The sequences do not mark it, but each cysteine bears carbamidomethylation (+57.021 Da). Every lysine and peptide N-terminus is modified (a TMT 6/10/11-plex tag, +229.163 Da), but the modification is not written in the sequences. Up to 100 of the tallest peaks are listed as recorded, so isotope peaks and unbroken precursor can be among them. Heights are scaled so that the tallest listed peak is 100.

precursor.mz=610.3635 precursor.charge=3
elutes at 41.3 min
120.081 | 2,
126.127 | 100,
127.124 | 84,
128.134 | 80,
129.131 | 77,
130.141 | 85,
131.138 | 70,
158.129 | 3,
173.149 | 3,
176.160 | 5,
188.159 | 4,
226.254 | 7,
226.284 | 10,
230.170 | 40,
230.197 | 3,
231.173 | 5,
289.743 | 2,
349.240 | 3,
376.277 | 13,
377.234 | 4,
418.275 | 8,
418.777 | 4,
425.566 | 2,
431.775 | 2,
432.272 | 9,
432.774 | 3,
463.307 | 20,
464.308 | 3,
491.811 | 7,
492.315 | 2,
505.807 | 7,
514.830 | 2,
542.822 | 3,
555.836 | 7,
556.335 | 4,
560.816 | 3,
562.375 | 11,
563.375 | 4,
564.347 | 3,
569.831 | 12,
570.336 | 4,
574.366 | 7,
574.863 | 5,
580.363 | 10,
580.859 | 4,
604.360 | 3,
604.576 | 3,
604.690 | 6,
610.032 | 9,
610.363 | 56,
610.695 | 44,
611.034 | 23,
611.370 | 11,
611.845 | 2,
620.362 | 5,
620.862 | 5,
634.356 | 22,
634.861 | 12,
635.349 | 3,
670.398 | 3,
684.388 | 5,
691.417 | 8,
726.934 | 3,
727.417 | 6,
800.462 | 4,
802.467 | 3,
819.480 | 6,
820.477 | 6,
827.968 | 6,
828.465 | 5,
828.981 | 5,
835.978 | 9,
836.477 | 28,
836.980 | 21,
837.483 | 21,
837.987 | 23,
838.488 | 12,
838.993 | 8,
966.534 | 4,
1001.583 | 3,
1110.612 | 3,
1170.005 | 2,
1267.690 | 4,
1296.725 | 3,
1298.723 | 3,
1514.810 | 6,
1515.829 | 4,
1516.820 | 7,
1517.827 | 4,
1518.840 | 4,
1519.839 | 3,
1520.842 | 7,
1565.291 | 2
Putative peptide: FKEFQEVSK
Certainty: 99%
Modifications: only the fixed ones
Calculated monoisotopic mass: 1828.0703 Da
Explained intensity: 71%
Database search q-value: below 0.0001
Peak identities:
* 120.081 = immonium F
* 126.127 = tag reporter
* 127.124 = tag reporter
* 128.134 = tag reporter
* 129.131 = tag reporter
* 130.141 = tag reporter
* 131.138 = tag reporter
* 230.170 = intact tag
* 231.173 = intact tag isotope
* 349.240 = a1
* 376.277 = y1
* 377.234 = b1
* 432.272 = b3^2
* 432.774 = b3^2 isotope
* 463.307 = y2
* 464.308 = y2 isotope
* 505.807 = b4^2
* 562.375 = y3
* 563.375 = y3 isotope
* 569.831 = b5^2
* 570.336 = b5^2 isotope
* 604.360 = precursor-H2O^3
* 604.690 = precursor-NH3^3
* 610.363 = precursor^3
* 610.695 = precursor^3 isotope
* 611.034 = precursor^3 2nd isotope
* 611.370 = precursor^3 3rd isotope
* 634.356 = b6^2
* 634.861 = b6^2 isotope
* 691.417 = y4
* 726.934 = y8^2
* 727.417 = b8^2
* 819.480 = y5
* 820.477 = y5 isotope
* 966.534 = y6
* 1267.690 = b6

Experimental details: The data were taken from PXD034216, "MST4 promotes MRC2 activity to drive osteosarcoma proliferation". The origin of the sample is Homo sapiens. The sample: strain: SaOS-2; material: osteosarcoma cells; tmt mix: MST4 overexpression and empty vector control, three replicates each. The peptides result from digestion with trypsin. Instrument = Orbitrap Fusion; fragmentation = HCD.